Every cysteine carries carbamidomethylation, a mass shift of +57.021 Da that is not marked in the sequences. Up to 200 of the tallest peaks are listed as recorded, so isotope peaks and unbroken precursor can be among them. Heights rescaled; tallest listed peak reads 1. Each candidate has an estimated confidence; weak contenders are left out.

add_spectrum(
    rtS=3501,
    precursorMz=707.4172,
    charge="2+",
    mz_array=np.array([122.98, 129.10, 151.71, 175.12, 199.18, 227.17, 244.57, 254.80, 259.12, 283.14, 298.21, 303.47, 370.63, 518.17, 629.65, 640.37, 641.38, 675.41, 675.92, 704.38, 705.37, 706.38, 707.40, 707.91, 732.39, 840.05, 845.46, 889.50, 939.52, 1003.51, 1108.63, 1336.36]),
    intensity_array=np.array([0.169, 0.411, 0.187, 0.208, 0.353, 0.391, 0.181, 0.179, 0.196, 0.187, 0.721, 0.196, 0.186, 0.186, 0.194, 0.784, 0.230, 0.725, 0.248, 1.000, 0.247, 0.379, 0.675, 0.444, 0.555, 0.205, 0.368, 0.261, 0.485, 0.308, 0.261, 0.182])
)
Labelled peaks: y1 175.12, y6 704.38, b2 227.17, b3 298.21, y6-CH4SO 640.37, a2 199.18, parent-CH4SO^2 675.41, y6-CH4SO+i 641.38, parent-CH4SO^2+i 675.92
Assignment: LLALNGKPIATM(ox)R 90%
Calculated mass: 1412.8174 Da; Intensity explained: 41%; Bonds covered: 4 of 12; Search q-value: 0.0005

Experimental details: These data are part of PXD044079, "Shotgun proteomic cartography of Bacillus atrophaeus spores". The specimen is from Bacillus atrophaeus ATCC 9372. The sample: strain: ATCC 9372; material: spores; extract: SDS-PAGE single band, trypsin digest. Protease: trypsin. Data acquired on Q Exactive HF.